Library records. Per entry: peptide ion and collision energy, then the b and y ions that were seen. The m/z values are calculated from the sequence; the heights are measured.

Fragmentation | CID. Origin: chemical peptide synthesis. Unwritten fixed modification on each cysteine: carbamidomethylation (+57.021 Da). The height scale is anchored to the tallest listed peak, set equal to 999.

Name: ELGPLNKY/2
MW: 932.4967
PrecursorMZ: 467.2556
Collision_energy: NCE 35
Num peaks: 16
182.08 511 y1
243.13 214 b2
269.16 24 y4^2
300.16 36 b3
310.18 701 y2
317.68 392 y5^2
346.19 904 y6^2
376.72 59 b7^2
402.73 12 y7^2
424.22 999 y3
510.29 83 b5
537.30 143 y4
624.34 36 b6
634.36 190 y5
691.38 654 y6
752.43 166 b7

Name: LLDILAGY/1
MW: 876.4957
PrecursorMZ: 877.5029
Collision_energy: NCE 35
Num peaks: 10
310.14 30 y3
342.20 180 b3
423.22 70 y4
455.29 240 b4
536.31 50 y5
568.37 420 b5
639.41 779 b6
651.33 80 y6
696.43 999 b7
764.42 30 y7

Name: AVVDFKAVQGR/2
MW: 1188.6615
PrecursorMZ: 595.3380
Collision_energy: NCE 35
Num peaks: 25
171.11 30 b2
175.12 20 y1
232.14 70 y2
270.18 30 b3
329.70 50 y6^2
360.20 170 y3
385.21 120 b4
403.24 450 y7^2
415.74 20 b8^2
459.27 310 y4
460.75 280 y8^2
508.28 10 b10^2
510.29 999 y9^2
530.30 889 y5
532.28 110 b5
559.82 90 y10^2
658.40 460 y6
660.37 60 b6
731.41 100 b7
805.47 420 y7
830.48 70 b8
920.49 320 y8
958.54 40 b9
1015.56 20 b10
1019.56 180 y9

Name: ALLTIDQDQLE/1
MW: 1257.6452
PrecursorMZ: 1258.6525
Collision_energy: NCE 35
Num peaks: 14
399.26 20 b4
504.23 20 y4
512.34 30 b5
627.37 50 b6
632.29 70 y5
747.32 200 y6
755.43 100 b7
860.40 70 y7
870.46 180 b8
961.45 160 y8
998.52 509 b9
1074.53 170 y9
1111.60 999 b10
1187.62 10 y10

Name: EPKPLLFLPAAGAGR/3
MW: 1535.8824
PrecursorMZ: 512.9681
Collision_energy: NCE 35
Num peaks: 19
232.14 20 y2
300.17 999 y7^2
303.18 20 y3
356.71 120 y8^2
360.20 320 y4
413.25 20 b7^2
430.24 20 y9^2
431.24 170 y5
469.79 390 b8^2
502.27 90 y6
553.83 60 b10^2
589.35 280 b11^2
599.33 929 y7
617.86 30 b12^2
653.38 20 b13^2
678.42 10 b6
712.41 30 y8
825.49 50 b7
938.57 200 b8

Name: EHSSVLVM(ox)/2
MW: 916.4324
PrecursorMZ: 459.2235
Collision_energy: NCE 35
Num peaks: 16
166.05 656 y1
265.12 645 y2
267.11 83 b2
270.62 10 b5^2
327.17 10 b6^2
354.14 42 b3
376.70 302 b7^2
378.21 166 y3
394.70 42 y7^2
441.17 583 b4
540.24 146 b5
564.31 10 y5
651.34 260 y6
653.33 531 b6
752.39 999 b7
788.40 10 y7

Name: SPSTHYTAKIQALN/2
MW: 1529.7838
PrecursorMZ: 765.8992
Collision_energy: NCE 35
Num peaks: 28
272.12 10 b3
317.18 10 y3
429.76 20 y8^2
445.24 20 y4
510.23 20 b5
511.29 10 y9^2
543.78 50 b10^2
579.82 120 y10^2
607.81 180 b11^2
630.34 30 y11^2
643.33 320 b12^2
673.29 200 b6
673.86 90 y12^2
686.42 70 y6
699.87 999 b13^2
722.38 100 y13^2
757.46 180 y7
774.34 70 b7
845.38 90 b8
858.50 180 y8
973.47 40 b9
1021.57 180 y9
1086.56 60 b10
1158.63 60 y10
1214.62 110 b11
1259.67 20 y11
1285.65 20 b12
1346.71 20 y12

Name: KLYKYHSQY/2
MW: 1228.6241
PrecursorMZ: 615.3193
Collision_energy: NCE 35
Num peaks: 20
182.08 10 y1
242.19 90 b2
310.14 50 y2
397.17 110 y3
405.25 140 b3
417.24 40 b6^2
460.75 80 b7^2
494.73 60 y7^2
524.78 999 b8^2
533.34 509 b4
534.23 360 y4
551.27 290 y8^2
696.41 130 b5
697.29 320 y5
825.39 260 y6
833.47 470 b6
920.50 300 b7
988.45 719 y7
1048.56 20 b8
1101.54 450 y8